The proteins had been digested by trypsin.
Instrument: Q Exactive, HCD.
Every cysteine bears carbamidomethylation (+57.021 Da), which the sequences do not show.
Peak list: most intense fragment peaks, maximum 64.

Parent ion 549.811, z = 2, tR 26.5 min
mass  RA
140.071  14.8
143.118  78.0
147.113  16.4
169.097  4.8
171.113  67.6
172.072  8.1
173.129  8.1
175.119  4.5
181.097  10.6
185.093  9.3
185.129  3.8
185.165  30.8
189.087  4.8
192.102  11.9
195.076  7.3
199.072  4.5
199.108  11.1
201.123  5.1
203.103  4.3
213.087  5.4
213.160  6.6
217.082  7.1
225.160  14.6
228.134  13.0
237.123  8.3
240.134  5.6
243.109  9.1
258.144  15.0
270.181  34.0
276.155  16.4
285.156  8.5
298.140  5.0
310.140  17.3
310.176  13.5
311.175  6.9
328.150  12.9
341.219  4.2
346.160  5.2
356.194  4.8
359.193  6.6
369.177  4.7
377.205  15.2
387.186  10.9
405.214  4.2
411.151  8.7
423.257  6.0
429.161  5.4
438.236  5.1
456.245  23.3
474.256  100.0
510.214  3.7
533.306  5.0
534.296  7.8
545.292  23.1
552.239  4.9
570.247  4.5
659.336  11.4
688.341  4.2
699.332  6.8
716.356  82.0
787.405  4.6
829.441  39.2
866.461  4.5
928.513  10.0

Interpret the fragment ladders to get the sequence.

The precursor, m/z 549.811 with charge state 2+, has neutral mass 1097.607 Da.

In the y series, reading runs from the C-terminus and begins at water plus a proton (19.018):
y1 147.113: +128.095 = K
y2 276.155: +129.042 = E
y3 377.205: +101.050 = T
y4 474.256: +97.051 = P
y5 545.292: +71.036 = A
y6 659.336: +114.044 = N
y7 716.356: +57.020 = G
y8 829.441: +113.085 = L/I
y9 928.513: +99.072 = V
What remains between the final y ion and the whole peptide (MH+)? 170.10 = a gap (could be A + V, or G + L/I, in either order)

b series (read from the N-terminus; start 1.007, a proton):
b2 171.113: +170.106 = a gap (could be A + V, or G + L/I, in either order)
b3 270.181: +99.068 = V

Together the steps give <gap 170.106>VLGNAPTEK, with each open stretch written as its mass. I and L are not distinguished.

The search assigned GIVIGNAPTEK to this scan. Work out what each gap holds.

Gap 170.106 -> GI (170.106)
Its calculated mass is 1097.608 Da, and the precursor gives 1097.607.

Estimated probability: 99%
Assigned peaks: 474.256: y4, 716.356: y7, 143.118: a2, 171.113: b2, 829.441: y8, 270.181: b3, 185.165: int. IV-CO, 456.245: y4-H2O, 545.292: y5, 310.140: int. PTE-H2O, 147.113: y1, 276.155: y2, 377.205: y3, 258.144: y2-H2O, 328.150: int. PTE, 659.336: y6, 199.108: int. PT, 181.097: int. PT-H2O, 928.513: y9, 243.109: int. GNA, 285.156: int. IGN, 172.072: int. GN, 699.332: y7-NH3, 213.160: int. IV, 359.193: y3-H2O, 356.194: int. IGNA, 169.097: int. AP